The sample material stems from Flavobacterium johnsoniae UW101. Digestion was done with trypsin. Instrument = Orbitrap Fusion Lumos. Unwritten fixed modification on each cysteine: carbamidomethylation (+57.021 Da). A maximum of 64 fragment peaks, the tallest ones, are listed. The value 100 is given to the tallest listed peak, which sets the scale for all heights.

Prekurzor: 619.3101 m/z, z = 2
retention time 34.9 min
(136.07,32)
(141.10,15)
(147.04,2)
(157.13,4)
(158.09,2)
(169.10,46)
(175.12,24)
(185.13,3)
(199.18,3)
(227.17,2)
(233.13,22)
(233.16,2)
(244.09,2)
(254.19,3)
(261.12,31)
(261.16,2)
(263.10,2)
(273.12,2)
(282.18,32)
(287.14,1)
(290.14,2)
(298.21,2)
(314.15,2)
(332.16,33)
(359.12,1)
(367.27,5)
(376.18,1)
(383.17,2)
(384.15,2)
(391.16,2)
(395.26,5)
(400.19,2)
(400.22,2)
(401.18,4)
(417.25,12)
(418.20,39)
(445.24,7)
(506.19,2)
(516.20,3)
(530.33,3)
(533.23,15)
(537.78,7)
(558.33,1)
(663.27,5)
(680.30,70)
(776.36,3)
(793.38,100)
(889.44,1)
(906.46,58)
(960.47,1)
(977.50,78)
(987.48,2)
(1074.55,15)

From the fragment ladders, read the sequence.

Precursor m/z 619.3101, charge 2+, neutral mass 1236.606 Da.

y fragments, read from the C-terminus, starting with one water and one proton (19.018):
y1 175.12: +156.10 = R
y2 290.14: +115.02 = D
y3 418.20: +128.06 = Q
y4 533.23: +115.03 = D
y5 680.30: +147.07 = F
y6 793.38: +113.08 = L/I
y7 906.46: +113.08 = L/I
y8 977.50: +71.04 = A
y9 1074.55: +97.05 = P
From the last y ion up to MH+: 163.06 = Y

b series, read from the N-terminus, beginning at a proton (1.007):
b2 261.12: +260.11 = perhaps L/I + M(+15.99), or P + Y (order unknown)
b3 332.16: +71.04 = A
b4 445.24: +113.08 = L/I
b5 558.33: +113.09 = L/I

The peptide that matches is YPAIIFDQDR, with a calculated mass of 1236.614 Da. The mass differences alone cannot distinguish L from I.

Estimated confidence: secure
Assignments:
ion	m/z
imm Y	136.07
internal-PA-CO	141.10
internal-AI-CO	157.13
y1-NH3	158.09
internal-PA	169.10
y1	175.12
internal-AI	185.13
internal-II-CO	199.18
internal-II	227.17
a2	233.13
internal-IF-CO	233.16
internal-DQ	244.09
b2	261.12
internal-IF	261.16
internal-FD	263.10
y2-NH3	273.12
internal-PAI	282.18
y2	290.14
internal-AII	298.21
b3-H2O	314.15
b3	332.16
internal-DQD	359.12
internal-IFD	376.18
internal-FDQ	391.16
internal-PAII	395.26
y3-H2O	400.19
y3-NH3	401.18
a4	417.25
y3	418.20
b4	445.24
internal-FDQD	506.19
y4-NH3	516.20
a5	530.33
y4	533.23
y9++	537.78
b5	558.33
y5-NH3	663.27
y5	680.30
y6-NH3	776.36
y6	793.38
y7-NH3	889.44
y7	906.46
y8-NH3	960.47
y8	977.50
y9	1074.55